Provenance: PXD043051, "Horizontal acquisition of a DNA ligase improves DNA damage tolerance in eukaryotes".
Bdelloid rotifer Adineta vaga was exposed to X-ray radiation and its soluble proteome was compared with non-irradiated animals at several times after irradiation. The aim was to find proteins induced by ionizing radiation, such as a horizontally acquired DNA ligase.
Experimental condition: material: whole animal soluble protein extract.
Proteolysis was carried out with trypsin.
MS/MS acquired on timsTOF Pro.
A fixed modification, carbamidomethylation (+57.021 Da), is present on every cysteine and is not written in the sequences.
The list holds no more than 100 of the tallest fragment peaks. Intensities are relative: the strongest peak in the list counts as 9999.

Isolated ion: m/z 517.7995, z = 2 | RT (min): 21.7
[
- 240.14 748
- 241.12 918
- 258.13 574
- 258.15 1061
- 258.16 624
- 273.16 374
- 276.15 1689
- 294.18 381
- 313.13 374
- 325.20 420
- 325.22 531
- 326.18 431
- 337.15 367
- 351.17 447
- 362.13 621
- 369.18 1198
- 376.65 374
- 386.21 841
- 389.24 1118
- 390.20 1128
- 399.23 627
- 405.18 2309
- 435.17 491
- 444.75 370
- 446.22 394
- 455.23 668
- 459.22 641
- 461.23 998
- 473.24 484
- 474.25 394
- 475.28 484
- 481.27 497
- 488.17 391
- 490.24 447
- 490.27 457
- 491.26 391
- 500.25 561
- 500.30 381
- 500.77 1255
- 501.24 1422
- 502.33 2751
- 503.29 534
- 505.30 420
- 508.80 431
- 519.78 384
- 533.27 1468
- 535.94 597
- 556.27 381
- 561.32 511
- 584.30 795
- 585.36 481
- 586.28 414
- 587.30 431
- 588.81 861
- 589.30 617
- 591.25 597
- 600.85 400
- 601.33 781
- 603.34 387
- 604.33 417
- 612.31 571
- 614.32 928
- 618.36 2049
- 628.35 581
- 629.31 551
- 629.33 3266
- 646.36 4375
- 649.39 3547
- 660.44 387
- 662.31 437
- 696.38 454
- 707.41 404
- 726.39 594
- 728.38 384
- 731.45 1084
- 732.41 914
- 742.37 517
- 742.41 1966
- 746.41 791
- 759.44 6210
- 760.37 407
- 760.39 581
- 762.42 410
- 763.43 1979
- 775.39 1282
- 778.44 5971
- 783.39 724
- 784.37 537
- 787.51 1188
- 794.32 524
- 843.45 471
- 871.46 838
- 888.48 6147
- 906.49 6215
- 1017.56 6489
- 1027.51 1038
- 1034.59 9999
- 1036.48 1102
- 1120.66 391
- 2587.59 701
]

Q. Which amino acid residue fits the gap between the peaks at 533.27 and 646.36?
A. That is a gap of 113.09, so it matches leucine or isoleucine (L/I) (residue mass 113.08).

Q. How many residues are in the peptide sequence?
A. It has 8 residues.

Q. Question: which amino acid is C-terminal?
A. K, lysine.

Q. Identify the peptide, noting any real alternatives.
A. KQEFLLEK
Certainty: almost certain

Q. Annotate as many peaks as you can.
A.
y2 +EK 276.15
y3 +L 389.24
y4 +L 502.33
y5 +F 649.39
y5++ 325.20
y6 +E 778.44
y7 +Q 906.49
b3 +KQE 386.21
b4 +F 533.27
b5 +L 646.36
b6 +L 759.44
b7 +E 888.48
b7++ 444.75
y2-H2O 258.15
b2-NH3 240.14
b3-NH3 369.18
b4-H2O++ 258.13
b5-H2O 628.35
b5-NH3 629.33
b6-NH3 742.41
b7-NH3 871.46
a5 618.36
a6 731.45
parent-H2O++ 508.80
parent 1034.59
int EFL 390.20
int QEF 405.18
int EFLL 503.29

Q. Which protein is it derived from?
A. Aminopeptidase (QVE165_LOCUS40327, A0A815PLV6, Adineta steineri), residues 541 to 548 (not unique: other genes encoding it, 7).

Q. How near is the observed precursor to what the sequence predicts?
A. By calculation the m/z is 517.7977, which means an error of +3.5 ppm.

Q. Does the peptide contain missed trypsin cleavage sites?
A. No cut occurred after K1, so the count is 1.